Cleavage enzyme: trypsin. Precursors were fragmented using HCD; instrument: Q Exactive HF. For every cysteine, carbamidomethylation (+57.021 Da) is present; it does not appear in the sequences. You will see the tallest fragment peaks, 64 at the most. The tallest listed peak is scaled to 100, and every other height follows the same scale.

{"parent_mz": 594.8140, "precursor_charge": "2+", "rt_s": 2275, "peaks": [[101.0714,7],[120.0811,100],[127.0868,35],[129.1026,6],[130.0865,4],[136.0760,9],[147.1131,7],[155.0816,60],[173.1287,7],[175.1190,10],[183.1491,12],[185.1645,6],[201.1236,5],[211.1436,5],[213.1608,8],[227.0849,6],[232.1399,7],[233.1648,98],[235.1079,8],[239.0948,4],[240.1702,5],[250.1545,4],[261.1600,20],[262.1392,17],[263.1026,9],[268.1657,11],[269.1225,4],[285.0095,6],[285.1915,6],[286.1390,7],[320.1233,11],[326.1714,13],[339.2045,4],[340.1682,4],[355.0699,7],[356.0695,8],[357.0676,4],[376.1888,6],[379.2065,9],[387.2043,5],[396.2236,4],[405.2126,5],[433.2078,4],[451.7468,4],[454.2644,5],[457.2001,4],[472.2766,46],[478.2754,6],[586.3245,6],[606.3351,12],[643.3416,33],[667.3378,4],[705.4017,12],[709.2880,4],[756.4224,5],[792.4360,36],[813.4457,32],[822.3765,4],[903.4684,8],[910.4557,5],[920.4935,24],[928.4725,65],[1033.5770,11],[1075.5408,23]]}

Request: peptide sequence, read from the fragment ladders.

Neutral mass 1187.613 Da (precursor m/z 594.8140, 2+).

y ladder (C-terminus first), start = water + proton (19.018):
y1 147.1131: +128.0953 = K
y2 262.1392: +115.0261 = D
y4 472.2766: +210.1374 = tentatively L/I + P, order unknown
y5 586.3245: +114.0479 = N
y6 643.3416: +57.0171 = G
y7 756.4224: +113.0808 = L/I
y8 813.4457: +57.0233 = G
y9 928.4725: +115.0268 = D
y10 1075.5408: +147.0683 = F
MH+ exceeds the last y ion by 113.08, corresponding to L/I

b series read N-terminus first; origin at a proton (1.007):
b2 261.1600: +260.1527 = tentatively F + L/I, order unknown
b3 376.1888: +115.0288 = D
b4 433.2078: +57.0190 = G

From these steps alone: LFDGLGN[gap 210.1374]DK. I and L are not distinguished.

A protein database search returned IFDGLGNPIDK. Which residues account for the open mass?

The gap of 210.1374 is PI, calculated 210.137.
Its calculated mass is 1187.619 Da, and the precursor gives 1187.613.

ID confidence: 99%
Peak labels: 120.0811 = imm. F, 129.1026 = y1-H2O, 130.0865 = y1-NH3, 147.1131 = y1, 183.1491 = int(PI-CO), 211.1436 = int(PI), 233.1648 = a2, 235.1079 = int(FD-CO), 261.1600 = b2, 262.1392 = y2, 263.1026 = int(FD), 269.1225 = int(GNP), 286.1390 = int(DGL), 320.1233 = int(FDG), 326.1714 = int(PID), 376.1888 = b3, 405.2126 = a4, 433.2078 = b4, 454.2644 = y4-H2O, 472.2766 = y4, 586.3245 = y5, 643.3416 = y6, 756.4224 = y7, 813.4457 = y8, 928.4725 = y9, 1075.5408 = y10
Probable second peptide in the scan: GPLQSVQVFGR, charge 2, m/z 594.33; its peaks: 155.0816 = b2, 175.1190 = y1, 232.1399 = y2, 268.1657 = b3, 379.2065 = y3, 396.2236 = b4, 478.2754 = y4, 606.3351 = y5, 705.4017 = y6, 792.4360 = y7, 920.4935 = y8, 1033.5770 = y9